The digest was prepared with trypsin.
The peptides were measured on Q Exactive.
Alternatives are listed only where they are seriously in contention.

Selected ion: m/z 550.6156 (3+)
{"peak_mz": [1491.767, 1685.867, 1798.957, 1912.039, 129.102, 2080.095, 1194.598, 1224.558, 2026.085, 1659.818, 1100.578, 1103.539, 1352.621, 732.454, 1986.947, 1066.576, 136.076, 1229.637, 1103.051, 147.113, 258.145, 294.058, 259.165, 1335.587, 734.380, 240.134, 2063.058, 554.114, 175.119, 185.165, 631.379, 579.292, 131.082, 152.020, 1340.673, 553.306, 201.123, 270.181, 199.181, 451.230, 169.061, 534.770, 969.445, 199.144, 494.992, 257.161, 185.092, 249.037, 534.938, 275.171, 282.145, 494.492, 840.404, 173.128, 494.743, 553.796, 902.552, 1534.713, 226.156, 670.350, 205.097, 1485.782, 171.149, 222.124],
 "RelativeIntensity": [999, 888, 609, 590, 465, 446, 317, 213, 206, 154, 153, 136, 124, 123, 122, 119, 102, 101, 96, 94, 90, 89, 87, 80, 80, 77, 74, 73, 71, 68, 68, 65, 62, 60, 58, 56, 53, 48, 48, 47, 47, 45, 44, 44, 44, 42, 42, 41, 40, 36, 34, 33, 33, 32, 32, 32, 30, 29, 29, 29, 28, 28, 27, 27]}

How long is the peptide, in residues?
A total of 15 residues.

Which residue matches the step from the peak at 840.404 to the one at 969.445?
Gap: 129.041 | Match: glutamate (E) | Residue mass: 129.043

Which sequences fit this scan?
SAPSIPKENFSCLTR
Probability: 0.95

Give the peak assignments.
1491.767 (y(13)), 1194.598 (y(10)), 175.119 (y(1)), 579.292 (y(5)), 131.082 (a(2)), 553.306 (b(6)), 969.445 (y(8)), 840.404 (y(7))

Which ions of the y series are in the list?
y1, y5, y7, y8, y10 and y13.

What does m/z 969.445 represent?
The ion observed at m/z 969.445 is y(8). It represents the last 8 residues (ENFSCLTR), charge 1+.

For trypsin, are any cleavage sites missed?
Yes: after K7 (1 in all).

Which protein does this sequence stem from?
Malate dehydrogenase (MDH1, A0A0D9RQC0, Chlorocebus sabaeus), residues 143 to 157.